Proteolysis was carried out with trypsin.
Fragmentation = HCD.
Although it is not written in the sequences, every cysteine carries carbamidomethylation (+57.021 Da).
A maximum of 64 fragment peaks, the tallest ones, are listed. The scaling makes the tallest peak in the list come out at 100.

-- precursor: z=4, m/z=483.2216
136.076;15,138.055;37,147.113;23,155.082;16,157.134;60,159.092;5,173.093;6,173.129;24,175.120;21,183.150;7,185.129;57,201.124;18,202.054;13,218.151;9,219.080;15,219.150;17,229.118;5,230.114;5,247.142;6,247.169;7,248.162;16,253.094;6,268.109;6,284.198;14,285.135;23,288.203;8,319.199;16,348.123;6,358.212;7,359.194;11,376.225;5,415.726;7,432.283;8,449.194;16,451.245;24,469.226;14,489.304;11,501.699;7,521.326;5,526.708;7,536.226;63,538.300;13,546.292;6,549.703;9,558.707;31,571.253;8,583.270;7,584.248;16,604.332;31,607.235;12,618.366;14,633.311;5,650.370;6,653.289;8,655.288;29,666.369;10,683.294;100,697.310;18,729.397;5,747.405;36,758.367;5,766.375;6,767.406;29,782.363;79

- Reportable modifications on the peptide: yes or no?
  Yes, the peptide carries oxidation on M3.

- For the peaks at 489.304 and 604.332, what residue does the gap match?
  A difference of 115.028 is observed; it matches aspartate (D), residue mass 115.027.

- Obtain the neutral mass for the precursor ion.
  1928.857 Da, which is the difference m/z − 1.00728 multiplied by 4.

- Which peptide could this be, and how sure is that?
  FHM(ox)DSETHDPIDLQTK (confidence 0.99)

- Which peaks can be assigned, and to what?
  y5 at 604.332 | b9^2 at 558.707 | b2 at 285.135 | y1 at 147.113 | y2 at 248.162 | b10^2 at 607.235 | y3-NH3 at 359.194 | y4 at 489.304 | b9-H2O^2 at 549.703 | y3-H2O at 358.212